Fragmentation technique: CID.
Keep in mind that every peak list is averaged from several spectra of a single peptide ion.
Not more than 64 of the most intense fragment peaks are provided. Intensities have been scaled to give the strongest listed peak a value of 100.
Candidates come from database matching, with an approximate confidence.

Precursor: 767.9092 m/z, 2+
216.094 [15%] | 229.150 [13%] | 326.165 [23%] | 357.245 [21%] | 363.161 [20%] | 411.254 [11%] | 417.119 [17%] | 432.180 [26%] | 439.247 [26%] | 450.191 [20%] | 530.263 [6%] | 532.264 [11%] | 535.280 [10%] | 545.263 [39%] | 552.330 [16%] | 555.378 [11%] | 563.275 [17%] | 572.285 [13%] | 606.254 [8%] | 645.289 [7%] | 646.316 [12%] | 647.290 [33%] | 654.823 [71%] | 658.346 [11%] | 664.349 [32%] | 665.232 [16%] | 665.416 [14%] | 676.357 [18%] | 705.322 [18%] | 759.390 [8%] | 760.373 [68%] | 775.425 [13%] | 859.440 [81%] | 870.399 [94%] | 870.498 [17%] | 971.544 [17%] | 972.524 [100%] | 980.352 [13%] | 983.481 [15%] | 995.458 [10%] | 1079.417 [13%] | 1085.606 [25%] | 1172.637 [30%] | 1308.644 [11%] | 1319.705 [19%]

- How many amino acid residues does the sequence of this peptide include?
  The peptide has 13 residues.

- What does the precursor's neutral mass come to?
  The calculation (m/z − 1.00728) × 2 returns 1533.804 Da.

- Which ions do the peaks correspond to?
    532.26 y4
  647.29 y5
  760.37 y6
  859.44 y7
  972.52 y8
  1085.61 y9
  1172.64 y10
  1319.71 y11
  216.09 b2
  363.16 b3
  450.19 b4
  563.28 b5
  676.36 b6
  775.43 b7
  432.18 b4-18
  545.26 b5-18
  658.35 b6-18
  870.50 b8-18
  535.28 a5
  759.39 parent-17^2+

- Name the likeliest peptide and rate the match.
  1) SQFSIIVLDDIER (confidence 99%)

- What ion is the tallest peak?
  m/z 972.524 is labelled y8, which refers to the last 8 residues (IVLDDIER), charge 1+.

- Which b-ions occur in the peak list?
  b2, b3, b4, b5, b6 and b7.

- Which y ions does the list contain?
  y4, y5, y6, y7, y8, y9, y10 and y11.